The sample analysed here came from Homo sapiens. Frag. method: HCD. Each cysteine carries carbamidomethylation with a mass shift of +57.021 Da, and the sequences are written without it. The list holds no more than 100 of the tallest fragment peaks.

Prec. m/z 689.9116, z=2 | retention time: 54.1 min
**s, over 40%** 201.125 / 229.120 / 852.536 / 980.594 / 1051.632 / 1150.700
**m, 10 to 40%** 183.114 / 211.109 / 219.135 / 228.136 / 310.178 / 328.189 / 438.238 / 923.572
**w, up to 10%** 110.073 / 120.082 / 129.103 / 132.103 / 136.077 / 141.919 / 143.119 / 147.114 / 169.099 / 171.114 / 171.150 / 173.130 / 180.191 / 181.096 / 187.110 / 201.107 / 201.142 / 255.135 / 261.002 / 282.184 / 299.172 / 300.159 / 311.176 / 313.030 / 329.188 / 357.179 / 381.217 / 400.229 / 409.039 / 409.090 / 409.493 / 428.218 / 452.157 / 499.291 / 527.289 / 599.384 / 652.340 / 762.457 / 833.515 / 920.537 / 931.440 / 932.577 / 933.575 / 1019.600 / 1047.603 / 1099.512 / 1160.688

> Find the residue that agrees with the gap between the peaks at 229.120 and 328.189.
The residue matching the gap of 99.069 is valine (V), residue mass 99.068.

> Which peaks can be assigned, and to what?
- y1, 132.103
- y2, 219.135
- y6, 599.384
- y8, 852.536
- y9, 923.572
- y10, 980.594
- y11, 1051.632
- y12, 1150.700
- b2, 229.120
- b3, 328.189
- b6, 527.289
- b11, 1047.603
- b12, 1160.688
- b2-H2O, 211.109
- b3-H2O, 310.178
- b4-H2O, 381.217
- b5-H2O, 438.238
- a2, 201.125
- a6, 499.291
- internal VA-CO, 143.119
- internal AP, 169.099
- internal VA, 171.114
- internal VAG, 228.136
- internal VAGA, 299.172

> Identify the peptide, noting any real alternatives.
1) EVVAGAPRPGLLSL 99%

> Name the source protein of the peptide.
Protein Wiz (WIZ, O95785), residues 940 to 953.

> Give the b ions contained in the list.
b2, b3, b6, b11 and b12.

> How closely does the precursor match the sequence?
Compared with the calculated m/z (689.9063), the error amounts to +7.7 ppm.